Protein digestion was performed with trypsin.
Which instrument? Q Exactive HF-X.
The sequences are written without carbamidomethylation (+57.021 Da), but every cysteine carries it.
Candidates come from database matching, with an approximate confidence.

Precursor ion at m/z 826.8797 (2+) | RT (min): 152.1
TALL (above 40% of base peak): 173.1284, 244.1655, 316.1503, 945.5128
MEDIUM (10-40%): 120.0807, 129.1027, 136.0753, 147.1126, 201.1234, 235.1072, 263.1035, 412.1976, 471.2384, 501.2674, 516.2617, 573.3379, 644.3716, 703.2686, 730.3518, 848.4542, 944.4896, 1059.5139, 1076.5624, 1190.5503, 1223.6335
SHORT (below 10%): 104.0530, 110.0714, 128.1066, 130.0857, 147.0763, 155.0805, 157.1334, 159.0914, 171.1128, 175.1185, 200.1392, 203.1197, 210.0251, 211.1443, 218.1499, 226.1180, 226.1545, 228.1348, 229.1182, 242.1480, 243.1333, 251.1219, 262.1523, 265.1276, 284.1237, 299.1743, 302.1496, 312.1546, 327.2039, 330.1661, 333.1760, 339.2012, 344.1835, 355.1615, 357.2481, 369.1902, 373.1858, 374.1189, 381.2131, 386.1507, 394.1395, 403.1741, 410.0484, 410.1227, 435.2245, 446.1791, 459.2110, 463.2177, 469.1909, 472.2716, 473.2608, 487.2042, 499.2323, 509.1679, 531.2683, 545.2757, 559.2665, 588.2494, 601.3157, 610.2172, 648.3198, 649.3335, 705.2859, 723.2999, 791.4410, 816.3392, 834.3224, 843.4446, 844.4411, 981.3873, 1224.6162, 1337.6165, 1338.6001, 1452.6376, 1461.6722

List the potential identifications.
SIDFMDTLEEDIPK, probability 90%

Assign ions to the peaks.
173.1284 a2, 316.1503 b3, 244.1655 y2, 201.1234 b2, 120.0807 immonium F, 1059.5139 y9, 147.1126 y1, 129.1027 y1-H2O, 1190.5503 y10, 730.3518 y6, 944.4896 y8, 357.2481 y3, 1337.6165 y11, 226.1545 y2-H2O, 601.3157 y5, 463.2177 b4, 1452.6376 y12, 487.2042 int LEED, 435.2245 a4, 374.1189 int EED, 844.4411 y7 iso1, 843.4446 y7, 104.0530 immonium M, 472.2716 y4, 394.1395 int DFM, 312.1546 int DTL-H2O, 509.1679 int DFMD, 130.0857 y1-NH3, 330.1661 int DTL

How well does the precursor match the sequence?
Compared with the calculated m/z (826.8898), the error amounts to -12.2 ppm.